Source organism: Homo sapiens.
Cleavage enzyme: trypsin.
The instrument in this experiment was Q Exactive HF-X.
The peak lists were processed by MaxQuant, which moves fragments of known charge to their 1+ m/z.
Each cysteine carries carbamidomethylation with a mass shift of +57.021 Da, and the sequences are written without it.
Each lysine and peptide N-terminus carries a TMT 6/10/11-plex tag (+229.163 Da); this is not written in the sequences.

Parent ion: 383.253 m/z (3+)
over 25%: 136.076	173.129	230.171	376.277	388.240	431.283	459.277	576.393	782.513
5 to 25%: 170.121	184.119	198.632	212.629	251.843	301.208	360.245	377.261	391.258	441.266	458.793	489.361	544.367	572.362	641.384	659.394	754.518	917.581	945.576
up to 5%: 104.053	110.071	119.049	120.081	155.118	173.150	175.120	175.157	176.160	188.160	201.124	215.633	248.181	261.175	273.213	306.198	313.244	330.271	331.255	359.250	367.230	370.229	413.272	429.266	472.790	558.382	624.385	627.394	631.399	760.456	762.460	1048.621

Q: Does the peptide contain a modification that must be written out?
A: Negative.

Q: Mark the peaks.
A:
- 173.129: internal IS-CO
- 201.124: internal IS
- 230.171: cleaved tag
- 273.213: a1
- 301.208: b1
- 359.250: y1-NH3
- 360.245: a2
- 370.229: b2-H2O
- 376.277: y1
- 388.240: b2
- 431.283: a3
- 441.266: b3-H2O
- 459.277: b3
- 489.361: y2
- 544.367: a4
- 558.382: y3-H2O
- 572.362: b4
- 576.393: y3
- 631.399: a5
- 641.384: b5-H2O
- 659.394: b5

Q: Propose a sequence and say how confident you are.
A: ASAISIK
Match probability: 0.98

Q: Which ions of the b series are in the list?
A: b1, b2, b3, b4 and b5.

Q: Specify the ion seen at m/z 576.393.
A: The m/z 576.393 peak is y3, meaning the last 3 residues (SIK), charge 1+.